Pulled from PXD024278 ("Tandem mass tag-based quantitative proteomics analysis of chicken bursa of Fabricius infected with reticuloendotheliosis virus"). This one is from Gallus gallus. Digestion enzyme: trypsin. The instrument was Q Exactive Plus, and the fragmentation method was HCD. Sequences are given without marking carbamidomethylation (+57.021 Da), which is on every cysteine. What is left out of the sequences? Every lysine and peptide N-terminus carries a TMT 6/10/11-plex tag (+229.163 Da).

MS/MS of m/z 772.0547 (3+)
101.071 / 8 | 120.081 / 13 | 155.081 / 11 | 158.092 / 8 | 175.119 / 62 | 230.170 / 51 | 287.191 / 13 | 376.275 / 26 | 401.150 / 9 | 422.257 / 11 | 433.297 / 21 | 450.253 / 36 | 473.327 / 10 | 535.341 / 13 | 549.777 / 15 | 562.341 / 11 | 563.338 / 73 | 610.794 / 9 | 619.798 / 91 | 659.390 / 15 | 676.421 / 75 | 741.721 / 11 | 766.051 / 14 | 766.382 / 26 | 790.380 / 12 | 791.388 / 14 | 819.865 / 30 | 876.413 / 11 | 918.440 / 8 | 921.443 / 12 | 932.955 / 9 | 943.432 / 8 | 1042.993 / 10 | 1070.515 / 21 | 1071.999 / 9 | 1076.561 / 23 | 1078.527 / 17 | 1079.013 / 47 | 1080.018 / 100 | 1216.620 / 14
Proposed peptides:
1. GYIIPGMDQGLQGVCIGER, carrying a sodium ion in place of a proton (+21.982 Da) at an undetermined site, 0.40
Neutral mass: 2313.142 Da
Fragment matches:
- 676.421: b4
- 563.338: b3
- 175.119: y1
- 230.170: tag ion
- 450.253: b2
- 819.865: y15^2+
- 766.382: prec-NH3^3+
- 766.051: prec-H2O^3+
- 1216.620: y11
- 287.191: b1
- 535.341: a3
- 790.380: y7
- 422.257: a2
- 876.413: y16^2+
- 155.081: int(PG)
- 932.955: y17^2+
- 158.092: y1-NH3
- 918.440: y8
- 101.071: immonium Q